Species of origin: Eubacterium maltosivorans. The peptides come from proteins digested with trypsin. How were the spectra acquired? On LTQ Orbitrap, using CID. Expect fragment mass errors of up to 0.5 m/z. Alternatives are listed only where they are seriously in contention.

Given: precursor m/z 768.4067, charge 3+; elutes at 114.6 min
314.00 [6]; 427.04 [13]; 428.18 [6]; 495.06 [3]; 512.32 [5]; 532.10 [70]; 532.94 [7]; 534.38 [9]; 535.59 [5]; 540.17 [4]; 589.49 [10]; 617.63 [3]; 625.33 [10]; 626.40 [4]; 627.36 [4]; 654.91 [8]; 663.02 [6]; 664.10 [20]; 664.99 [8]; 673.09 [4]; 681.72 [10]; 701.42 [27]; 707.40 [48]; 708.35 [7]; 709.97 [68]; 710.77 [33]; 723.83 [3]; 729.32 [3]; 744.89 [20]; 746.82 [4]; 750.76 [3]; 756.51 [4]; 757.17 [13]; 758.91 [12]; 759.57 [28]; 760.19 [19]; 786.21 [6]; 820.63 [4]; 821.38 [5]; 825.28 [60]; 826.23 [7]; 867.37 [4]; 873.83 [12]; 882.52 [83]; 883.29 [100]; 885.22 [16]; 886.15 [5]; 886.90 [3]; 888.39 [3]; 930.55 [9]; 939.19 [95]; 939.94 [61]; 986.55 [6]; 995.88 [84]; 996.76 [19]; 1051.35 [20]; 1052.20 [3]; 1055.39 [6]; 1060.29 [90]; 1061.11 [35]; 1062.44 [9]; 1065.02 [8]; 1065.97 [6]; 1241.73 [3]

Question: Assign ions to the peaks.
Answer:
534.38  y4
1062.44  y8
532.10  y8(2+)
589.49  y9(2+)
681.72  y11(2+)
709.97  y12(2+)
759.57  y13(2+)
825.28  y14(2+)
882.52  y15(2+)
939.19  y16(2+)
995.88  y17(2+)
664.10  y17(3+)
1060.29  y18(2+)
707.40  y18(3+)
744.89  y19(3+)
314.00  b3
427.04  b4
540.17  b5
786.21  b7
1055.39  b10
1241.73  b12
1065.02  b19(2+)
867.37  b8-H2O
873.83  y15-H2O(2+) or y15-NH3(2+)
885.22  b16(2+) or b8

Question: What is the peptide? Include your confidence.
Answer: ALELLDMVGLADKRDEYPVR - high, 99%

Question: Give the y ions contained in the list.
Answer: y4, y8, y9, y11, y12, y13, y14, y15, y16, y17, y18 and y19.

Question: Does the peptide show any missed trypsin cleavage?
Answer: 2 found, after K13 and R14.

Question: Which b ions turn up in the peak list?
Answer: b3, b4, b5, b7, b10, b12 and b19.